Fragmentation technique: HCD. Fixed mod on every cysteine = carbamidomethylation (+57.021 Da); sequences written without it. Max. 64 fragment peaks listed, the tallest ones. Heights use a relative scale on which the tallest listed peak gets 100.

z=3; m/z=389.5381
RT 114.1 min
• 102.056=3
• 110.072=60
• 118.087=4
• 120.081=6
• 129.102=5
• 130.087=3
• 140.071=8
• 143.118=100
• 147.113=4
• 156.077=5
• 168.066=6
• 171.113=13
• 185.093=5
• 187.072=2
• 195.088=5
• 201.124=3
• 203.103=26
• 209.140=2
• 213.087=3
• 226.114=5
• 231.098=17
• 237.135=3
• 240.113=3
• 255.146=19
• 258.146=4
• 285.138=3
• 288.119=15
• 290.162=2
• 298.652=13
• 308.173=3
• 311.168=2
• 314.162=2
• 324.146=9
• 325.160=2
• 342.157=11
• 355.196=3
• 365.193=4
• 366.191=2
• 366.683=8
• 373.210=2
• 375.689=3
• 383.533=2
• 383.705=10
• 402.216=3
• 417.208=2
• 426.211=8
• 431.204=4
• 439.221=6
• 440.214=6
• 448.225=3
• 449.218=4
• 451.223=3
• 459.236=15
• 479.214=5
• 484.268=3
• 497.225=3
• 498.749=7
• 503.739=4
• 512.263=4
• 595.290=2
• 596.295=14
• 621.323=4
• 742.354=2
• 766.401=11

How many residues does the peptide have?
11 amino acid residues.

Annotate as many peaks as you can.
102.06 imm. E; 110.07 imm. H; 118.09 y1; 120.08 imm. F; 143.12 a2; 171.11 b2; 187.07 EG internal; 195.09 HG internal; 203.10 TE-28 internal; 213.09 TE-18 internal; 231.10 TE internal; 237.14 y2-18; 255.15 y2; 285.14 FH internal; 288.12 TEG internal; 298.65 y5^2+; 308.17 GLH internal; 342.16 HGF internal; 355.20 y6^2+; 365.19 GLHG internal; 383.53 prec-18^3+; 383.71 y7^2+; 402.22 y3; 439.22 y8-18^2+; 440.21 b5-18; 448.23 y8^2+; 459.24 y4; 479.21 HGFH internal; 498.75 y9^2+; 596.30 y5; 766.40 y7

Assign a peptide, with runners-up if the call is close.
GLTEGLHGFHV (firm)

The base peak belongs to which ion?
m/z 143.118 represents a2, namely the first 2 residues (GL), charge 1+, minus CO.

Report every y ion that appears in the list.
y1, y2, y3, y4, y5, y6, y7, y8 and y9.

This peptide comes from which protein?
Superoxide dismutase [Cu-Zn] (SOD1, P00441), residues 38 to 48.

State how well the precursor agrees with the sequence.
theoretical_mz=389.5366; error=+3.8 ppm.